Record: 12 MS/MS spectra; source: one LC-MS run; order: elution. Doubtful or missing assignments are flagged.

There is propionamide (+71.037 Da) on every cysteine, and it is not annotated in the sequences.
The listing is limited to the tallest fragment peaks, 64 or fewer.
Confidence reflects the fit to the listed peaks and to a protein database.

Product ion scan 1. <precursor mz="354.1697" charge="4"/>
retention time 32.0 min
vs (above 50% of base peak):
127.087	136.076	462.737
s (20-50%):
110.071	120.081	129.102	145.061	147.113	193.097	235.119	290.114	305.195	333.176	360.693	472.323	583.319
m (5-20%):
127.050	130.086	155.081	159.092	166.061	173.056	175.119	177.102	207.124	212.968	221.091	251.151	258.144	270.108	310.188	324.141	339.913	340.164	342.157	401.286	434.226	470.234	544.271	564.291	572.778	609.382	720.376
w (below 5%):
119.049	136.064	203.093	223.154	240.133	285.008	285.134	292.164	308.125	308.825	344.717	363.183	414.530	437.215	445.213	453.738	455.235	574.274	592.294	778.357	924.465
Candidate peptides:
- GPN(deam)GYGFHLHGEK (0.98)
Calculated mass: 1412.6473 Da
Taxon: Bos taurus
Order taken from the database: G11-E12
Explained peaks: 147.113 y1 | 333.176 y3 | 470.234 y4 | 583.319 y5 | 292.164 y5 2+ | 720.376 y6 | 360.693 y6 2+ | 434.226 y7 2+ | 924.465 y8 | 462.737 y8 2+ | 308.825 y8 3+ | 544.271 y9 2+ | 363.183 y9 3+ | 572.778 y10 2+ | 339.913 y12 4+ | 155.081 b2 | 270.108 b3 | 129.102 y1-H2O | 130.086 y1-NH3 | 258.144 y2-H2O | 453.738 y8-H2O 2+ | 127.087 a2 | 145.061 internal N(deam)G-CO | 173.056 internal N(deam)G | 193.097 internal GY-CO | 221.091 internal GY | 223.154 internal HL-CO | 251.151 internal HL | 285.134 internal FH | 342.157 internal GFH | 437.215 internal LHGE | 110.071 imm(H) | 120.081 imm(F) | 136.076 imm(Y) | 340.164 y12 4+ iso1

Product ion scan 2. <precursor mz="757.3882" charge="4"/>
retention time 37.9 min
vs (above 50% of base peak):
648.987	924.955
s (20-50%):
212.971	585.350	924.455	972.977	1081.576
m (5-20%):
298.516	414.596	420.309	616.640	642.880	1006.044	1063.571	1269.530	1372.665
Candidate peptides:
- AKVETPPLSASPPQQRPPEPGTADSAGPSR as its M+1 isotope (0.60)
Explained peaks: 924.455 y18 2+ | 616.640 y18 3+ | 972.977 y19 2+ | 648.987 y19 3+ | 1081.576 b11 | 1006.044 b19 2+ | 1063.571 b11-H2O | 924.955 y18 2+ iso1

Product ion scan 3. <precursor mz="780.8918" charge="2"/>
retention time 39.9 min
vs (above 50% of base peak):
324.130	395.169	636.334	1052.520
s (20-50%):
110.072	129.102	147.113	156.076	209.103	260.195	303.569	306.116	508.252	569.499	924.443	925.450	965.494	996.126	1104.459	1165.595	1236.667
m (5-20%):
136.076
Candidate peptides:
- ADHALSSLEPAYSAK as its M+1 isotope (0.90)
Calculated mass: 1558.7627 Da
Order taken from the database: A1-H3, S7-E9, P10-A14
Explained peaks: 147.113 y1 | 636.334 y6 | 965.494 y9 | 1052.520 y10 | 324.130 b3 | 395.169 b4 | 508.252 b5 | 924.443 b9 | 129.102 y1-H2O | 306.116 b3-H2O | 209.103 internal HA | 110.072 imm(H) | 136.076 imm(Y) | 925.450 b9 iso1

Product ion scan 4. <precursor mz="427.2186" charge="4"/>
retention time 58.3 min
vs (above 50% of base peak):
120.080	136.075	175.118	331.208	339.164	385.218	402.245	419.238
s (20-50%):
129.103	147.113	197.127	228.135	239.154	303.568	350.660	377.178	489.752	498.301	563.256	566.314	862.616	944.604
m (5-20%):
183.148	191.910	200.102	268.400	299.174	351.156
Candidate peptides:
- RLDLTTSAFHWSDR as its M+1 isotope (0.90)
Calculated mass: 1703.8380 Da
Taxon: Bos taurus
Order taken from the database: R1-D3, T5-F9, S12-D13
Explained peaks: 175.118 y1 | 377.178 y3 | 563.256 y4 | 350.660 y5 2+ | 385.218 b3 | 498.301 b4 | 120.080 imm(F)

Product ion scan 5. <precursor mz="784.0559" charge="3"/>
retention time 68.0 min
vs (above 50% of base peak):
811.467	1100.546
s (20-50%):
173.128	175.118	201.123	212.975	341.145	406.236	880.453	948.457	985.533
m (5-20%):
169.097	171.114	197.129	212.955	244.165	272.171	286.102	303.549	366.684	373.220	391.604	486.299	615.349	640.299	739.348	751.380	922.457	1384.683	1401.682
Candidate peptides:
- SSEASLTSSVTSLDSSPVELTPR (0.90)
Calculated mass: 2349.1547 Da
Taxon: Bos taurus
Order taken from the database: S1-L13, P17-V18
Explained peaks: 175.118 y1 | 272.171 y2 | 373.220 y3 | 486.299 y4 | 615.349 y5 | 811.467 y7 | 406.236 y7 2+ | 985.533 y9 | 1100.546 y10 | 1384.683 y13-NH3 | 286.102 b3-H2O | 173.128 internal SL-CO | 197.129 internal PV | 201.123 internal SL

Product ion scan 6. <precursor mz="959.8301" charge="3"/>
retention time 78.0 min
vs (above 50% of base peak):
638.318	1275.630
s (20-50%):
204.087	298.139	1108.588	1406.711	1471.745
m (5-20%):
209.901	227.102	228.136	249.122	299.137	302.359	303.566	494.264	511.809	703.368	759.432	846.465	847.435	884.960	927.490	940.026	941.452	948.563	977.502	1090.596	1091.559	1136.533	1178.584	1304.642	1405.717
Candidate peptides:
- IPSKDPLEEVPEAPVPSNMSTAADLLR as its M+1 isotope (0.90)
Calculated mass: 2875.4637 Da
Taxon: Bos taurus
Order taken from the database: I1-V10, P11-A13, P14-V15, T21-R27
Explained peaks: 759.432 y7 | 846.465 y8 | 977.502 y9 | 1091.559 y10 | 1178.584 y11 | 1275.630 y12 | 638.318 y12 2+ | 1471.745 y14 | 884.960 y17 2+ | 1108.588 b10 | 1405.717 b13 | 703.368 b13 2+ | 227.102 internal PE | 298.139 internal PEA | 299.137 internal PSN | 1406.711 b13 iso1

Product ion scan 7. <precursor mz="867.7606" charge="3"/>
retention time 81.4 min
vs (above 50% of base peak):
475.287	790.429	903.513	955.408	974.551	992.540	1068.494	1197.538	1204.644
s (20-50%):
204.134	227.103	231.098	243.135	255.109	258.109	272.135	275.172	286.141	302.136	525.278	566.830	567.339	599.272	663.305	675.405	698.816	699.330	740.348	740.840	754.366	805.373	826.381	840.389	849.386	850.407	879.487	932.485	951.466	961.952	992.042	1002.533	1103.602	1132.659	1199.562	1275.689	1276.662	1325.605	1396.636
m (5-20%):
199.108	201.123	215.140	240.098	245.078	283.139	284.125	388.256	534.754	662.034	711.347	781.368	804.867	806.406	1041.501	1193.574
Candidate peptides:
- DRPGVGEDELEQATEALDSISLAGK as its M+1 isotope (0.99)
Calculated mass: 2599.2613 Da
Taxon: Bos taurus
Order taken from the database: D1-R2, P3-V5, G6-E7, S19-I20, G24-K25
Explained peaks: 204.134 y2 | 275.172 y3 | 388.256 y4 | 475.287 y5 | 675.405 y7 | 790.429 y8 | 903.513 y9 | 974.551 y10 | 1103.602 y11 | 1204.644 y12 | 1275.689 y13 | 272.135 b2 | 525.278 b5 | 711.347 b7 | 826.381 b8 | 955.408 b9 | 1068.494 b10 | 534.754 b10 2+ | 1197.538 b11 | 599.272 b11 2+ | 1325.605 b12 | 663.305 b12 2+ | 1396.636 b13 | 698.816 b13 2+ | 849.386 b16 2+ | 255.109 b2-NH3 | 283.139 b6-NH3 2+ | 740.348 b14-H2O 2+ | 740.840 b14-NH3 2+ | 804.867 b15-H2O 2+ | 840.389 b16-H2O 2+ | 201.123 internal SI | 215.140 internal EL-CO | 231.098 internal TE | 240.098 internal EQ-H2O | 243.135 internal EL | 245.078 internal ED | 258.109 internal EQ | 284.125 internal ATE-H2O | 286.141 internal VGE | 302.136 internal ATE | 805.373 b15-H2O 2+ iso1

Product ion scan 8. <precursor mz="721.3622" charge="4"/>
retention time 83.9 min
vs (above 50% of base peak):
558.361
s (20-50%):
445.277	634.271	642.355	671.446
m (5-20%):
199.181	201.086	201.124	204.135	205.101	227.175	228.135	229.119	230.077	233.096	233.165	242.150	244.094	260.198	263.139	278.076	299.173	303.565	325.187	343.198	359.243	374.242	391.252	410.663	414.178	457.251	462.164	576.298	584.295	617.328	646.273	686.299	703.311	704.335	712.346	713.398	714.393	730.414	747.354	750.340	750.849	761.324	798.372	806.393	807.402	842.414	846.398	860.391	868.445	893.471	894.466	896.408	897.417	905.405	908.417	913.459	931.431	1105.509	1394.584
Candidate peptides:
- AGLTMNDIDVFEFHEAFSGQILANLK as its M+2 isotope (0.90)
Calculated mass: 2879.4164 Da
Taxon: Bos taurus
Order taken from the database: A1-L3, M5-D7, I8-D9, V10-F13, H14-E15, A16-Q20, L25-K26
Explained peaks: 260.198 y2 | 374.242 y3 | 445.277 y4 | 558.361 y5 | 671.446 y6 | 714.393 y13 2+ | 242.150 b3 | 343.198 b4 | 703.311 b7 | 931.431 b9 | 860.391 b15 2+ | 1105.509 b20 2+ | 325.187 b4-H2O | 299.173 internal GQI | 414.178 internal EFH | 462.164 internal TMND

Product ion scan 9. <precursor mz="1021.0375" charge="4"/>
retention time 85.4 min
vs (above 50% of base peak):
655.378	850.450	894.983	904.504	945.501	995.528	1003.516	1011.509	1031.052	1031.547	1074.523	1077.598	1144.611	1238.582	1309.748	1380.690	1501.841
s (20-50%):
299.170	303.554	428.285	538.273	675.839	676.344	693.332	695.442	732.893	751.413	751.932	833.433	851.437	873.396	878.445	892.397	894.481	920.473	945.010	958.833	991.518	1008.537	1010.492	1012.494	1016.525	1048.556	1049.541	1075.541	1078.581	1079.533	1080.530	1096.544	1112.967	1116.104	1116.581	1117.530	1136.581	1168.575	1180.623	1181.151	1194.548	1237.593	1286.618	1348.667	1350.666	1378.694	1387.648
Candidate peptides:
- LLYECNPVAYIIEQAGGLATTGTQPVLDVKPEAIHQR as its M+2 isotope (0.85)
Calculated mass: 4078.1198 Da
Taxon: Bos taurus
Order taken from the database: L1-C5, N6-A9, I12-A15, G17-L18, G22-Q24, P25-D28, V29-K30, P31-R37
Explained peaks: 850.450 y7 | 1077.598 y9 | 1501.841 y13 | 751.413 y13 2+ | 894.481 y16 2+ | 945.010 y17 2+ | 995.528 y18 2+ | 1031.052 y19 2+ | 1116.104 y21 2+ | 1144.611 y22 2+ | 693.332 b5 | 1074.523 b9 | 1237.593 b10 | 1350.666 b11 | 833.433 y7-NH3 | 1078.581 y20-H2O 2+ | 299.170 internal AGGL | 894.983 y16 2+ iso1 | 1031.547 y19 2+ iso1

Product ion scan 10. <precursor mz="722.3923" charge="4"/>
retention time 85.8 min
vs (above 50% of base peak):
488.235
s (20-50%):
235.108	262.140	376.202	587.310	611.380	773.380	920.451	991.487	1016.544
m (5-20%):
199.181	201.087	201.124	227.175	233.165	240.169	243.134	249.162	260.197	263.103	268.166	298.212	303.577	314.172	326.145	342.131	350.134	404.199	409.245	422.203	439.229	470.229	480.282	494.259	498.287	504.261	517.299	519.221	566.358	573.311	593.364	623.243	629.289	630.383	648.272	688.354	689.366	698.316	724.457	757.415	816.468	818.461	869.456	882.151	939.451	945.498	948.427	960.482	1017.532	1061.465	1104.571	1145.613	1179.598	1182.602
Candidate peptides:
- EALLALLPGLPTSTNQSYAEWLQELK as its M+1 isotope (0.85)
Calculated mass: 2884.5222 Da
Taxon: Bos taurus
Order taken from the database: E1-A2, L4-A5, P8-S17, Q23-E24, L25-K26
Explained peaks: 260.197 y2 | 517.299 y4 | 630.383 y5 | 816.468 y6 | 945.498 y7 | 1016.544 y8 | 1179.598 y9 | 201.087 b2 | 314.172 b3 | 498.287 b5 | 611.380 b6 | 724.457 b7 | 939.451 y16-NH3 2+ | 409.245 b4-H2O | 480.282 b5-H2O | 593.364 b6-H2O | 268.166 internal LPG | 298.212 internal ALL | 629.289 internal PTSTNQ

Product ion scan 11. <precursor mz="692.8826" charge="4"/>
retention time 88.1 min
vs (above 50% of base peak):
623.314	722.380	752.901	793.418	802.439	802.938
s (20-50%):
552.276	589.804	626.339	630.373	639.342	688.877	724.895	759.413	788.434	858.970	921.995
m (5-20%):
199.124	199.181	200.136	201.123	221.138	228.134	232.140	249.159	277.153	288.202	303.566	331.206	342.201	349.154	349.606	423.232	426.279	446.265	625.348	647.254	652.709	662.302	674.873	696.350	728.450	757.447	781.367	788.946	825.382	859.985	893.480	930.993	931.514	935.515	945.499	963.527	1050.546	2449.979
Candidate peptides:
- IYLAAHFPHQVVAGVLSGIAVAETFR as its M+2 isotope (0.99)
Calculated mass: 2765.5017 Da
Taxon: Bos taurus
Order taken from the database: I1-Y2, L3-H9, A13-G14, T24-R26
Explained peaks: 423.232 y3 | 552.276 y4 | 623.314 y5 | 722.380 y6 | 793.418 y7 | 963.527 y9 | 277.153 b2 | 1050.546 b9 | 589.804 b10 2+ | 639.342 b11 2+ | 688.877 b12 2+ | 752.901 b14 2+ | 802.439 b15 2+ | 858.970 b16 2+ | 930.993 b18 2+ | 945.499 y9-H2O | 893.480 b17-H2O 2+ | 921.995 b18-H2O 2+ | 249.159 a2 | 201.123 internal LS | 228.134 internal QV | 802.938 b15 2+ iso1

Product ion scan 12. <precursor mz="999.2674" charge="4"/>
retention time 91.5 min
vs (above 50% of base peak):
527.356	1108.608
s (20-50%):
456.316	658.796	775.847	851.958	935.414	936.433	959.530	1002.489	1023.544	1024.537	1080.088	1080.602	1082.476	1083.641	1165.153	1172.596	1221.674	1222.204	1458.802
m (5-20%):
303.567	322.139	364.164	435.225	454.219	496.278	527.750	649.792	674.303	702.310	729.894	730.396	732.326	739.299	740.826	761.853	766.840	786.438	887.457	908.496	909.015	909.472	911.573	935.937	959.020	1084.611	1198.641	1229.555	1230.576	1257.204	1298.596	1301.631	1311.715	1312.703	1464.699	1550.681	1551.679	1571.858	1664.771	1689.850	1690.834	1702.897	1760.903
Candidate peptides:
- GSDVEHNPVFFSYAILGLETIMLFIDGDRIDAPIVK as its M+2 isotope (0.99)
Calculated mass: 3991.0441 Da
Taxon: Bos taurus
Order taken from the database: G1-N7, P8-V9, D26-D28, R29-D31, P33-K36
Explained peaks: 456.316 y4 | 527.356 y5 | 911.573 y8 | 1198.641 y11 | 1311.715 y12 | 1458.802 y13 | 729.894 y13 2+ | 1571.858 y14 | 786.438 y14 2+ | 1702.897 y15 | 851.958 y15 2+ | 908.496 y16 2+ | 959.020 y17 2+ | 1023.544 y18 2+ | 1080.088 y19 2+ | 1108.608 y20 2+ | 1165.153 y21 2+ | 1221.674 y22 2+ | 1257.204 y23 2+ | 739.299 b7 | 935.414 b9 | 1082.476 b10 | 1229.555 b11 | 658.796 b12 2+ | 1550.681 b14 | 775.847 b14 2+ | 1298.596 b12-H2O | 649.792 b12-H2O 2+ | 766.840 b14-H2O 2+ | 322.139 internal SYA | 435.225 internal SYAI | 730.396 y13 2+ iso1 | 959.530 y17 2+ iso1 | 1551.679 b14 iso1

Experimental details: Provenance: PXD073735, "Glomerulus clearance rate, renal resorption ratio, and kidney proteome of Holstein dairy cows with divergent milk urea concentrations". Taxon: Bos taurus. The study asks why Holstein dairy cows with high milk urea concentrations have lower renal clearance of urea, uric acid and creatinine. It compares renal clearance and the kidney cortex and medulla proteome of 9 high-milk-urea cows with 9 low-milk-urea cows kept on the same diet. Recorded for this sample: strain: German Holstein; material: kidney cortex and medulla; medium: total mixed ration, 15% crude protein. Peptides were produced with trypsin as the protease. The peptides were measured on Q Exactive HF.